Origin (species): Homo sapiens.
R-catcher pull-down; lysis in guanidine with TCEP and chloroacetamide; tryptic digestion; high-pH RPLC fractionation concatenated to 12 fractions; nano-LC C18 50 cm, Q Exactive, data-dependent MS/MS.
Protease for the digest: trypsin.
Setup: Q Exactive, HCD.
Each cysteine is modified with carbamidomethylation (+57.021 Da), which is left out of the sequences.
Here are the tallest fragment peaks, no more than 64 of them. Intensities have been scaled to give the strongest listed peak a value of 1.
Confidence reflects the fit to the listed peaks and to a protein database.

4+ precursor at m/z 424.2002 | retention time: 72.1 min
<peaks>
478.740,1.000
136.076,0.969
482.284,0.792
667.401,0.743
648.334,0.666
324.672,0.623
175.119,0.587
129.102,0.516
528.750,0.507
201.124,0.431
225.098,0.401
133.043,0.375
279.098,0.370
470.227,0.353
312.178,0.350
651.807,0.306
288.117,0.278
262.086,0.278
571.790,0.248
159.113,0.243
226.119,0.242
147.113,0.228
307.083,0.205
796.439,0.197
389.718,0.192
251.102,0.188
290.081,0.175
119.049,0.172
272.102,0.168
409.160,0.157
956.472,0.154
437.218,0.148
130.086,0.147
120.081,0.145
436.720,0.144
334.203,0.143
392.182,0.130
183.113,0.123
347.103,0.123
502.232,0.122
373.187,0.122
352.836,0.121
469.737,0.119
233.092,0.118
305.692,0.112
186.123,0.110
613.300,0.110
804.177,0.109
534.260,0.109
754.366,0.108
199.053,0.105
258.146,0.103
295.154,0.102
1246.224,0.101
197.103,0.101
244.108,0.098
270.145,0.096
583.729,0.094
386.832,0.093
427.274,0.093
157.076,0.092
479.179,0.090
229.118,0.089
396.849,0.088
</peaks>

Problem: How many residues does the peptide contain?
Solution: It contains 14 residues.

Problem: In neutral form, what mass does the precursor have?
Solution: It comes to 1692.772 Da, via (m/z − 1.00728) × 4.

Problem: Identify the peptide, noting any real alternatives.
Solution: YDLCSVCEGKGLHR (confidence 99%)

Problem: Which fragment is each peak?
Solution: 133.043 [immonium C(cam)]; 136.076 [immonium Y]; 175.119 [y1]; 186.123 [internal GK]; 201.124 [internal DL-CO]; 229.118 [internal DL]; 251.102 [a2]; 262.086 [internal CE-CO]; 279.098 [b2]; 290.081 [internal CE]; 295.154 [y2-NH3]; 305.692 [y5 2+]; 312.178 [y2]; 334.203 [y6 2+]; 347.103 [internal CEG]; 389.718 [y7-H2O 2+]; 392.182 [b3]; 469.737 [y8-H2O 2+]; 470.227 [y8-NH3 2+]; 478.740 [y8 2+]; 482.284 [y4]; 571.790 [y10 2+]; 651.807 [y11 2+]; 667.401 [y6]; 796.439 [y7]; 956.472 [y8]

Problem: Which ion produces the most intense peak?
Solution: mz=478.740; ion=y8 2+; description=the last 8 residues (CEGKGLHR), charge 2+

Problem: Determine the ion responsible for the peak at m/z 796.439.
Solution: m/z 796.439 is assigned as y7, that is, the last 7 residues (EGKGLHR), charge 1+.

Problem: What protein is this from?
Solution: Sequestosome-1 (SQSTM1, Q13501), residues 148 to 161.

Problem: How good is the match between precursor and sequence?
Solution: Calc. m/z 424.2001, error +0.3 ppm.